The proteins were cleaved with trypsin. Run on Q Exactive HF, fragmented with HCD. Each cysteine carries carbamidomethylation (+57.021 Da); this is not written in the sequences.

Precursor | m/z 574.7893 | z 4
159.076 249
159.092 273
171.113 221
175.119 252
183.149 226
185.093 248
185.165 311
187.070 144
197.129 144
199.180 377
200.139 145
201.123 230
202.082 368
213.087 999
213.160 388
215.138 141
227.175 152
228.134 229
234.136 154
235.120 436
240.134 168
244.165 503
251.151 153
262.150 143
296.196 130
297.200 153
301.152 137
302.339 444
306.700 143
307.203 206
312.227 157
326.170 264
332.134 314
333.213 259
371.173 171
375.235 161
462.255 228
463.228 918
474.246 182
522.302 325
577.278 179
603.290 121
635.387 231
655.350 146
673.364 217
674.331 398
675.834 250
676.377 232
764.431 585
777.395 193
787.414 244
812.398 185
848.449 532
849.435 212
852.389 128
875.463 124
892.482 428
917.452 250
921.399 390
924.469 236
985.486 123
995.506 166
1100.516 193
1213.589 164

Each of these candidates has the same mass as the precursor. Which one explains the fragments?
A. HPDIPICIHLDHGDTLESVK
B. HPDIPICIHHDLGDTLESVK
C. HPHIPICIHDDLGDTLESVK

A, that is, HPDIPICIHLDHGDTLESVK. b and y ions with a match: 13 for A, 11 for B and 5 for C.

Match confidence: near certain, 99%
Interpreted peaks: y3 (333.213), y4 (462.255), y6 (676.377), y8 (848.449), y9 (985.486), y10 (1100.516), y11 (1213.589), y12++ (675.834), y14++ (812.398), y16++ (917.452), b2 (235.120), b4 (463.228), b6 (673.364), b3-H2O (332.134), b6-H2O (655.350), b15-H2O++ (852.389), PDI internal (326.170), PIC internal (371.173)
Likely also present: AVTTVWAAHIAEPAMR, charge 3, m/z 575.31; its peaks: b2 (171.113), y1 (175.119), y4 (474.246), y5 (603.290), y6 (674.331), y7 (787.414), y8 (924.469), y9 (995.506)